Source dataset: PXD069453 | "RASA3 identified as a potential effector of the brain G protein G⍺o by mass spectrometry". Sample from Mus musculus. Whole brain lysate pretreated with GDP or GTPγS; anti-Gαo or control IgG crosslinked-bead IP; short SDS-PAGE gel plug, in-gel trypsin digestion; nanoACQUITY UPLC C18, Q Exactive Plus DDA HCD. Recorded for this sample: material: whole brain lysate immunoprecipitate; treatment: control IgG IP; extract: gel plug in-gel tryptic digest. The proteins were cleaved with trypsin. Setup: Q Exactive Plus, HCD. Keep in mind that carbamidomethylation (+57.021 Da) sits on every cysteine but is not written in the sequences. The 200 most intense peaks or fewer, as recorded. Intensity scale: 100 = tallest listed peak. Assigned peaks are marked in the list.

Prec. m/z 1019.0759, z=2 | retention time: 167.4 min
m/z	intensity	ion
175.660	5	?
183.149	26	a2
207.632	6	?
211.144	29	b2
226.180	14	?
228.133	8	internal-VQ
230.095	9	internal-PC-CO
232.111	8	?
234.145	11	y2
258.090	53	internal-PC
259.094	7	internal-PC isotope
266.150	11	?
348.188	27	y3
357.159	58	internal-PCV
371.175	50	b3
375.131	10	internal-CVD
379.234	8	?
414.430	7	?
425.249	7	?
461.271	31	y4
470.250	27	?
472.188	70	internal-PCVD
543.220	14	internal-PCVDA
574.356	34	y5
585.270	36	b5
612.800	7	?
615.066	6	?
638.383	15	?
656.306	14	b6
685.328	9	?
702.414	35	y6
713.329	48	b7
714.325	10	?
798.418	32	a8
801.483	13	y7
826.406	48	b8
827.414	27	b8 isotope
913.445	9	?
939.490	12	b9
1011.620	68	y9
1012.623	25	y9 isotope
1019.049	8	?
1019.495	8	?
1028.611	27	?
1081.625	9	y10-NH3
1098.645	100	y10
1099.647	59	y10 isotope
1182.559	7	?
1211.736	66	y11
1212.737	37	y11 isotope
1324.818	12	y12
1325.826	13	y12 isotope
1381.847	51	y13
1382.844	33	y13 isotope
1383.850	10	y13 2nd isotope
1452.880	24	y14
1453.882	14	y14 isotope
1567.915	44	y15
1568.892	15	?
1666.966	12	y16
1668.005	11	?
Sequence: IPCVDAGLISPLVQLLNSK (confidence 0.99)
Modified residues: only the fixed ones; Formula: C91H157N23O27S; Theoretical neutral mass: 2036.1340 Da; Matched intensity: 85%; Bonds covered: 15 of 18; Residues the ladder does not order: I1-P2, P11-L12, S18-K19